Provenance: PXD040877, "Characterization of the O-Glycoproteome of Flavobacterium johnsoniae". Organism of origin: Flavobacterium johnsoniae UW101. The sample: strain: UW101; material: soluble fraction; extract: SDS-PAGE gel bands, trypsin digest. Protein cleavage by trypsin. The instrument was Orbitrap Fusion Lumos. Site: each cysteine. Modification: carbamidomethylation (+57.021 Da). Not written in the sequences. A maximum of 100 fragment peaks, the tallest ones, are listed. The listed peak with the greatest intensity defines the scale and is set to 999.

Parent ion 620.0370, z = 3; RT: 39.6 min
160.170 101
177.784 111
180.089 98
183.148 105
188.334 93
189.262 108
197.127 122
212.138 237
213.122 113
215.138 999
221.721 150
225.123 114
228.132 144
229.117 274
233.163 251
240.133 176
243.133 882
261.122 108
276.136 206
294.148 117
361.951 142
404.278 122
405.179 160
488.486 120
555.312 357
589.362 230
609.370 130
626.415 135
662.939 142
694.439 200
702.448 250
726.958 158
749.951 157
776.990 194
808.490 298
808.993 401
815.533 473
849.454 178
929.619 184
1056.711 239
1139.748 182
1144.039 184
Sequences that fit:
- LEVEALM[+15.9949]KILINSLKK, 0.90
Matched intensity: 55% | Cleavages seen: 6 of 15 | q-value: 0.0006 | Protein match: Isoprenyl transferase (Fjoh_1691, A5FJ91) | Measured neutral mass: 1857.089 Da | Order taken from the database: L1-E2, V3-E4, A5-M7, K8-I9, N12-K16
Identified fragments: 589.36 = y5, 702.45 = y6, 815.53 = y7, 1056.71 = y9, 694.44 = y12++, 808.49 = y14++, 243.13 = b2, 1139.75 = y10-CH4SO, 749.95 = y13-H2O++, 225.12 = b2-H2O, 215.14 = a2, 228.13 = internal-IN, 229.12 = internal-EV, 276.14 = internal-M[+15.9949]K, 808.99 = y14++ M+1